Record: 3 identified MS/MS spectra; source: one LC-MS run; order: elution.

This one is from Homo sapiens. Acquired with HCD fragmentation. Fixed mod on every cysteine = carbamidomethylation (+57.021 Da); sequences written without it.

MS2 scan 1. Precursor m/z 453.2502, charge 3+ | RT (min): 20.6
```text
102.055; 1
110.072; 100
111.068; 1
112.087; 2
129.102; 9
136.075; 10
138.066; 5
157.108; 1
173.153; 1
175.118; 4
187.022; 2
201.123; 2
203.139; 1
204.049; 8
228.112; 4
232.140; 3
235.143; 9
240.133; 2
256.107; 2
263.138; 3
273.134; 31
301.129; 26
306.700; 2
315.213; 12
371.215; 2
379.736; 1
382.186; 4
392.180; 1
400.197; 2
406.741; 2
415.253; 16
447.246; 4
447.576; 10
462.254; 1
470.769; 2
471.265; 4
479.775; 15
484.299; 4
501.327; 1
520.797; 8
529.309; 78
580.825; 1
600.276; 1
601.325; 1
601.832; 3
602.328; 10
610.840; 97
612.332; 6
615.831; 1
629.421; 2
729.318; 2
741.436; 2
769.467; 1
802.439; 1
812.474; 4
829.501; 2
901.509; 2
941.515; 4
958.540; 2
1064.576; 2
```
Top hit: HYVEAEKLRGR
Certainty: confident
Formula: C59H96N20O17
Peak assignments:
| m/z | ion |
|---|---|
| 175.118 | y1 |
| 232.140 | y2 |
| 501.327 | y4 |
| 629.421 | y5 |
| 315.213 | y5++ |
| 379.736 | y6++ |
| 829.501 | y7 |
| 415.253 | y7++ |
| 958.540 | y8 |
| 479.775 | y8++ |
| 529.309 | y9++ |
| 610.840 | y10++ |
| 301.129 | b2 |
| 400.197 | b3 |
| 600.276 | b5 |
| 729.318 | b6 |
| 157.108 | y1-H2O |
| 371.215 | y3-NH3 |
| 484.299 | y4-NH3 |
| 306.700 | y5-NH3++ |
| 741.436 | y6-NH3 |
| 812.474 | y7-NH3 |
| 406.741 | y7-NH3++ |
| 941.515 | y8-NH3 |
| 470.769 | y8-H2O++ |
| 471.265 | y8-NH3++ |
| 520.797 | y9-NH3++ |
| 601.832 | y10-H2O++ |
| 602.328 | y10-NH3++ |
| 382.186 | b3-H2O |
| 273.134 | a2 |
| 447.246 | precursor-H2O+++ |
| 447.576 | precursor-NH3+++ |
| 235.143 | internal YV-CO |
| 263.138 | internal YV |
| 392.180 | internal YVE |
| 102.055 | immonium E |
| 110.072 | immonium H |
| 112.087 | immonium R-NH3 |
| 136.075 | immonium Y |

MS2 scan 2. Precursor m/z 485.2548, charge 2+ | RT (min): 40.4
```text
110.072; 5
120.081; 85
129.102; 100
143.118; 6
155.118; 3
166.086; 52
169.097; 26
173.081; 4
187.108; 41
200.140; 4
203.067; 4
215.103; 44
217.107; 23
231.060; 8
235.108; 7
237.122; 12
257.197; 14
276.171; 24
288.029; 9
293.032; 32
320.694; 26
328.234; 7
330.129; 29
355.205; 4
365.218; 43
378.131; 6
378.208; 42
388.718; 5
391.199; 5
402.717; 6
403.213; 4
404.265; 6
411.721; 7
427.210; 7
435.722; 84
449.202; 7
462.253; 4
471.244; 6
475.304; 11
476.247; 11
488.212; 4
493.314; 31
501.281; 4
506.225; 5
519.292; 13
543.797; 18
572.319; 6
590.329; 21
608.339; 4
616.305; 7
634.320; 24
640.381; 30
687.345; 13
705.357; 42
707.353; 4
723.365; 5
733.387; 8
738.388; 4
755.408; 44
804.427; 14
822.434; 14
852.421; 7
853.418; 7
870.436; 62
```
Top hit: VDDFKKAF
Certainty: confident
Formula: C46H68N10O13
Peak assignments:
| m/z | ion |
|---|---|
| 166.086 | y1 |
| 237.122 | y2 |
| 365.218 | y3 |
| 493.314 | y4 |
| 640.381 | y5 |
| 320.694 | y5++ |
| 755.408 | y6 |
| 378.208 | y6++ |
| 870.436 | y7 |
| 435.722 | y7++ |
| 215.103 | b2 |
| 330.129 | b3 |
| 733.387 | b6 |
| 804.427 | b7 |
| 402.717 | b7++ |
| 475.304 | y4-H2O |
| 738.388 | y6-NH3 |
| 852.421 | y7-H2O |
| 427.210 | y7-NH3++ |
| 187.108 | a2 |
| 476.247 | precursor-H2O++ |
| 200.140 | internal KA |
| 203.067 | internal DD-CO |
| 231.060 | internal DD |
| 257.197 | internal KK |
| 276.171 | internal FK |
| 328.234 | internal KKA |
| 378.131 | internal DDF |
| 391.199 | internal DFK |
| 404.265 | internal FKK |
| 506.225 | internal DDFK |
| 519.292 | internal DFKK |
| 120.081 | immonium F |
| 853.418 | y7-H2O isotope |

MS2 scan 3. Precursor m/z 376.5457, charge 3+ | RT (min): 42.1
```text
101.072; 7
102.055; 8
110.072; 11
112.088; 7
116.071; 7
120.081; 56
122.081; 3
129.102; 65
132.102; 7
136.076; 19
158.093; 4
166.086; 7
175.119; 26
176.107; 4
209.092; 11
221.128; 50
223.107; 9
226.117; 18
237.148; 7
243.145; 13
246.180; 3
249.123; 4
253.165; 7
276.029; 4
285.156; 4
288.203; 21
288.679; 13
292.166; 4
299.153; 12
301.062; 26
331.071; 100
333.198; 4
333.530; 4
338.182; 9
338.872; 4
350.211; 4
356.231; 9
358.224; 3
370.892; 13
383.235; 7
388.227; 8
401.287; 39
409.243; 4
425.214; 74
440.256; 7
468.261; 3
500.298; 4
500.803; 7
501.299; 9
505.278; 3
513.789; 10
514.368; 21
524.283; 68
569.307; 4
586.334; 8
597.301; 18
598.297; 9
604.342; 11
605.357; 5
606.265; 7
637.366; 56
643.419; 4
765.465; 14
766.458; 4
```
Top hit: TFNKLVSYR
Certainty: confident
Formula: C52H82N14O14
Peak assignments:
| m/z | ion |
|---|---|
| 175.119 | y1 |
| 338.182 | y2 |
| 425.214 | y3 |
| 524.283 | y4 |
| 637.366 | y5 |
| 765.465 | y6 |
| 383.235 | y6++ |
| 440.256 | y7++ |
| 513.789 | y8++ |
| 249.123 | b2 |
| 604.342 | b5 |
| 158.093 | y1-NH3 |
| 505.278 | y8-NH3++ |
| 586.334 | b5-H2O |
| 221.128 | a2 |
| 243.145 | internal NK |
| 356.231 | internal NKL |
| 112.088 | immonium R-NH3 |
| 120.081 | immonium F |
| 136.076 | immonium Y |